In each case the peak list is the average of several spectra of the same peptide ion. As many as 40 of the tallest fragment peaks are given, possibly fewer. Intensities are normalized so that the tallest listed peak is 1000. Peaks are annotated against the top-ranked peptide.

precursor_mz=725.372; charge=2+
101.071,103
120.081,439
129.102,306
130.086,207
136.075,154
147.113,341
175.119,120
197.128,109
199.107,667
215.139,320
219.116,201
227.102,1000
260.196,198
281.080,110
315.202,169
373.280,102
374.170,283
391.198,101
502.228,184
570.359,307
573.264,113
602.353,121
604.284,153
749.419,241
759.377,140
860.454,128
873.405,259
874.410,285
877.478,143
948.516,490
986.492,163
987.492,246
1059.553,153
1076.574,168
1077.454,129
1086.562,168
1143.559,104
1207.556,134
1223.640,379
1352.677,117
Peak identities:
Q immonium: 101.07
F immonium: 120.08
y1-18: 129.10
y1-17: 130.09
y1: 147.11
a2: 199.11
b2: 227.10
y2: 260.20
y3: 373.28
b3: 374.17
b4: 502.23
b5: 573.26
y5: 602.35
y6: 749.42
y7-17: 860.45
y7: 877.48
y8: 948.52
y9-17: 1059.55
y9: 1076.57
b9: 1077.45
y10: 1223.64
y11: 1352.68
Interpretation: PEFQAQFNDLLK (almost certain)
Modified residues: none
Elemental formula: C67H100N16O20
Protein match: Tryptophan synthase beta chain (trpB, P0A879)
Protein positions: 39-50
Residues whose order the peaks leave open: N8-D9

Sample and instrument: The sample was prepared from Escherichia coli. Fragmented by HCD.